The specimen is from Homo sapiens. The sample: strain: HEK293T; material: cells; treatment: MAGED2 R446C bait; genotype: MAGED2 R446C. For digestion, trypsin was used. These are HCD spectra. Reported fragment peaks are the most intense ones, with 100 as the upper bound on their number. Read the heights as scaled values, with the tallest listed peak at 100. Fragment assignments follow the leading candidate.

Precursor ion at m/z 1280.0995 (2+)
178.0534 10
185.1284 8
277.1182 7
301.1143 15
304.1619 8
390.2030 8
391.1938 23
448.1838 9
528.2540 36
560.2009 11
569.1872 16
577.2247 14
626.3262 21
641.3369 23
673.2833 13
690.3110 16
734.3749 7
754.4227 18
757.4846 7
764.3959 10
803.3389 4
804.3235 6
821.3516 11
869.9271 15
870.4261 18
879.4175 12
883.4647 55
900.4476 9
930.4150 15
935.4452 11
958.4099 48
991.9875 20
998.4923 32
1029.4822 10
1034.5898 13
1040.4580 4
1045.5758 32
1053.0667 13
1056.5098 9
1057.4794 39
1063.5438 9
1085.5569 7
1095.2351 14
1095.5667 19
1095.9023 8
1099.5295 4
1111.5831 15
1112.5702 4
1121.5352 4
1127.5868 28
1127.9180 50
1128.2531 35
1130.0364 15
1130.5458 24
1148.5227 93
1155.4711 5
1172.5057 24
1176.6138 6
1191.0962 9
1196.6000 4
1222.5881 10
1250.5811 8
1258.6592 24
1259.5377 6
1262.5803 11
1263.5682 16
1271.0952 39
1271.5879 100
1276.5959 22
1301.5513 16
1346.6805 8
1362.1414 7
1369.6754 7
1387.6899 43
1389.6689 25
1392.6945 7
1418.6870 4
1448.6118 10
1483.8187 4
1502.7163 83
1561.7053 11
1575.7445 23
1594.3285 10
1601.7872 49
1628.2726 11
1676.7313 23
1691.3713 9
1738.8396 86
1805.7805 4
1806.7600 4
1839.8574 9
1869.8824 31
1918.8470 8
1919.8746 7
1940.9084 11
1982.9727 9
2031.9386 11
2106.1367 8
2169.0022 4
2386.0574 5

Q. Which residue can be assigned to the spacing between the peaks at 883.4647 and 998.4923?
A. The two peaks differ by 115.0276; this matches aspartate (D), residue mass 115.0269.

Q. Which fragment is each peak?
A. 304.16 is y2, 391.19 is y3, 528.25 is y4, 641.34 is y5, 754.42 is y6, 883.46 is y7, 998.49 is y8, 1111.58 is y9, 1387.69 is y11, 1502.72 is y12, 1601.79 is y13, 1738.84 is y14, 869.93 is y14^2, 1869.88 is y15, 935.45 is y15^2, 1982.97 is y16, 991.99 is y16^2, 1056.51 is y17^2, 1130.04 is y18^2, 301.11 is b3, 448.18 is b4, 577.22 is b5, 690.31 is b6, 821.35 is b7, 958.41 is b8, 1057.48 is b9, 1172.51 is b10, 1301.55 is b11, 1448.61 is b12, 1561.71 is b13, 1676.73 is b14, 1805.78 is b15, 1918.85 is b16, 2031.94 is b17, 2169.00 is b18, 1369.68 is y11-H2O, 1121.54 is y18-NH3^2, 560.20 is b5-NH3, 673.28 is b6-NH3, 803.34 is b7-H2O, 804.32 is b7-NH3, 1040.46 is b9-NH3, 1155.47 is b10-NH3, 930.42 is a8, 1029.48 is a9, 1271.10 is p-H2O^2, 1271.59 is p-NH3^2, 277.12 is int(EF), 390.20 is int(FEL), 870.43 is y14^2+i, 1130.55 is y18^2+i

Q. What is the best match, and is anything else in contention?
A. NGEFELMHVDEFIDELLHSER
Certainty: 99%
Could also be: none close

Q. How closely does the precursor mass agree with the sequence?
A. Against the calculated m/z of 1280.0947, the error is +3.8 ppm.

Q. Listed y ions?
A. y2, y3, y4, y5, y6, y7, y8, y9, y11, y12, y13, y14, y15, y16, y17 and y18.

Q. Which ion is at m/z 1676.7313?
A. What appears at m/z 1676.7313 is b14, namely the first 14 residues (NGEFELMHVDEFID), charge 1+.

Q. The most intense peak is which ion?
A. That's p-NH3^2 at m/z 1271.5879, in other words the whole peptide after loss of ammonia.